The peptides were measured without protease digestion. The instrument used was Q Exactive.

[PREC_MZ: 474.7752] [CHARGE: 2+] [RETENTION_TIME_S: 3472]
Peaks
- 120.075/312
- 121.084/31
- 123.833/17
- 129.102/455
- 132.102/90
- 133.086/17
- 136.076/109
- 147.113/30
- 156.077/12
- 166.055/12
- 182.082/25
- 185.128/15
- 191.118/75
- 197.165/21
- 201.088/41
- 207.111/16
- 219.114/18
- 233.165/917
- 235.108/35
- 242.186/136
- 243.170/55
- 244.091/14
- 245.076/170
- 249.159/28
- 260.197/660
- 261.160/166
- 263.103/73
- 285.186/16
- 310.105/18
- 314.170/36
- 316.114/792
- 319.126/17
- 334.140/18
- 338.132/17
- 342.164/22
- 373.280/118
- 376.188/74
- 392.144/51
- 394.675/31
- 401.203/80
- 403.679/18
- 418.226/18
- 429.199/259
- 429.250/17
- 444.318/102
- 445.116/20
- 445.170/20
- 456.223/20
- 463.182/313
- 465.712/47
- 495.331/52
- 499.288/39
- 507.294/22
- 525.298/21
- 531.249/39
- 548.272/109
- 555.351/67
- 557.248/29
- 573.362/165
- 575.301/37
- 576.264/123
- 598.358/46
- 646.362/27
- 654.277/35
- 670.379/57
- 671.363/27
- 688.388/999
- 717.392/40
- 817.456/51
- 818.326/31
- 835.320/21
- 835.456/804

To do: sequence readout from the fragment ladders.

The precursor sits at m/z 474.7752 with charge 2+, so the neutral mass is 947.536 Da.

y-ion ladder, read starting at the C-terminus, from H2O plus a proton (19.018):
y1 132.102: +113.084 = L/I
y2 260.197: +128.095 = K
y3 373.280: +113.083 = L/I
y4 444.318: +71.038 = A
y5 573.362: +129.044 = E
y6 688.388: +115.026 = D
y7 835.456: +147.068 = F
Remainder from the last y ion to MH+: 113.09 = L/I

The b ladder begins at 1.007 (a proton) and is read from the N-terminus:
b2 261.160: +260.153 = a gap that could be F + L/I
b3 376.188: +115.028 = D
b5 576.264: +200.076 = a gap that could be A + E, or C + P
MH+ less water exceeds the last b ion by 354.27, corresponding to a gap of unknown composition

So the match is LFDEAIKL, and its mass works out to 947.533 Da. The ladders do not distinguish L from I.

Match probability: 99%
Assigned peaks:
m/z 132.102: y1
m/z 185.128: AI internal
m/z 201.088: EA internal
m/z 233.165: a2
m/z 235.108: FD-CO internal
m/z 242.186: y2-H2O
m/z 243.170: y2-NH3
m/z 245.076: DE internal
m/z 260.197: y2
m/z 261.160: b2
m/z 263.103: FD internal
m/z 314.170: EAI internal
m/z 316.114: DEA internal
m/z 373.280: y3
m/z 376.188: b3
m/z 392.144: FDE internal
m/z 429.199: DEAI internal
m/z 444.318: y4
m/z 463.182: FDEA internal
m/z 548.272: a5
m/z 555.351: y5-H2O
m/z 573.362: y5
m/z 576.264: b5
m/z 670.379: y6-H2O
m/z 671.363: y6-NH3
m/z 688.388: y6
m/z 835.456: y7